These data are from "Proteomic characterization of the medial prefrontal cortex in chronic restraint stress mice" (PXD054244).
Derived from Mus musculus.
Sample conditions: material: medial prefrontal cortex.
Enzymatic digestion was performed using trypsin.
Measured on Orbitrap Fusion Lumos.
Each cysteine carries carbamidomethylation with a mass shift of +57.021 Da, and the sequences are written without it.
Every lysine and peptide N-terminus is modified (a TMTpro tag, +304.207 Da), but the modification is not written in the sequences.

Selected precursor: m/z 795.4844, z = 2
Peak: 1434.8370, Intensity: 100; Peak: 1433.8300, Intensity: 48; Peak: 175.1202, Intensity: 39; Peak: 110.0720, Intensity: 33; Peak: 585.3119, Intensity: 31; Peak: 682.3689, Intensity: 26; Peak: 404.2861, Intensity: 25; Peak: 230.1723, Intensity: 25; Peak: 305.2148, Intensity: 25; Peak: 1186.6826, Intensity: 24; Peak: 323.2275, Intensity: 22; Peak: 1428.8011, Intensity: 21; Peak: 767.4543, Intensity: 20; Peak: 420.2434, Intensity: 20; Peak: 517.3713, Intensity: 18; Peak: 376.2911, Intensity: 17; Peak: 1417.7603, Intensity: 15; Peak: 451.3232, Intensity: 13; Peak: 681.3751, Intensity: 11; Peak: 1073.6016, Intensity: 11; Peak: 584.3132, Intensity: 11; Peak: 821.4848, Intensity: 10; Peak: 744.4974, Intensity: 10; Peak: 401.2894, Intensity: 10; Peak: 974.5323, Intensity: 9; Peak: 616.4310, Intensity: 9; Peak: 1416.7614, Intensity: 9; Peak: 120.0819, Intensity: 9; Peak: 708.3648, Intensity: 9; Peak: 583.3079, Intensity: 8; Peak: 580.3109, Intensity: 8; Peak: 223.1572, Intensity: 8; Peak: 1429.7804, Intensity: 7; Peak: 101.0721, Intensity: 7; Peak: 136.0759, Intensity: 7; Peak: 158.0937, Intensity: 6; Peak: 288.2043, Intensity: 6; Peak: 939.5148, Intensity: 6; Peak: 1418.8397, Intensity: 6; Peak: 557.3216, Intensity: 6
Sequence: VIVQASTGELLR (secure, 99%)
Mods: only the fixed ones | Monoisotopic mass: 1588.9473 Da | Share of listed intensity explained: 29% | Cleavages seen: 7 of 11 | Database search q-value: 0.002 | Organism: Mus musculus
Peak labels:
y1: 175.1202
b1: 404.2861
whole tag: 305.2148
y11: 1186.6826
b2: 517.3713
a1: 376.2911
y10: 1073.6016
b4: 744.4974
y3: 401.2894
y9: 974.5323
Q immonium: 101.0721
y1-NH3: 158.0937
y2: 288.2043